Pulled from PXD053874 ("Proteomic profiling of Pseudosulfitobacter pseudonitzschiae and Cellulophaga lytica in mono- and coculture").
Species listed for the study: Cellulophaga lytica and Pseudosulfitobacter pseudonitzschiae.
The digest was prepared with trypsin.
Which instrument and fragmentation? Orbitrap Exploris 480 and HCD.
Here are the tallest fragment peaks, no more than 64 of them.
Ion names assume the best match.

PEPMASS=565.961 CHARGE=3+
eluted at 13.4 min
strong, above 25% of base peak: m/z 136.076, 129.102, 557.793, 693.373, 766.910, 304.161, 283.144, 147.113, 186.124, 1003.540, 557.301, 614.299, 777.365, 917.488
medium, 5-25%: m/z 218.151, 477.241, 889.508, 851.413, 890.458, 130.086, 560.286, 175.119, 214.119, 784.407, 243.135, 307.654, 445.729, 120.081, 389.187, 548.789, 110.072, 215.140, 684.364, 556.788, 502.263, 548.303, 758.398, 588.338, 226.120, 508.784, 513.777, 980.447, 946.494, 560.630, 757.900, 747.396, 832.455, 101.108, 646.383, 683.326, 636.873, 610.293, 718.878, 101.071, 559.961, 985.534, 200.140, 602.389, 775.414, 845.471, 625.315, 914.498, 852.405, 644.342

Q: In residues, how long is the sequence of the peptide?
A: 14 residues long.

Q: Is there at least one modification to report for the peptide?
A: Negative.

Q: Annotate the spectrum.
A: 101.071 -> imm. Q; 101.108 -> imm. K; 120.081 -> imm. F; 129.102 -> y1-H2O; 130.086 -> y1-NH3; 136.076 -> imm. Y; 147.113 -> y1; 200.140 -> y2-H2O; 218.151 -> y2; 283.144 -> a2; 559.961 -> precursor-H2O³⁺; 560.286 -> precursor-NH3³⁺; 588.338 -> y5; 610.293 -> b10-H2O²⁺; 625.315 -> b5; 683.326 -> b11²⁺; 684.364 -> y12-H2O²⁺; 693.373 -> y12²⁺; 757.900 -> y13-H2O²⁺; 758.398 -> y13-NH3²⁺; 766.910 -> y13²⁺; 845.471 -> y7; 851.413 -> b7; 980.447 -> b8

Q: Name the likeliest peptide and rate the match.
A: YFGRTPEEKEQIAK
Probability correct: 99%
Apparently also in the isolation window: ELLYHSTNR (2+, m/z 566.79): 175.119 -> y1; 243.135 -> b2; 477.241 -> y4; 614.299 -> y5; 777.365 -> y6; 1003.540 -> y8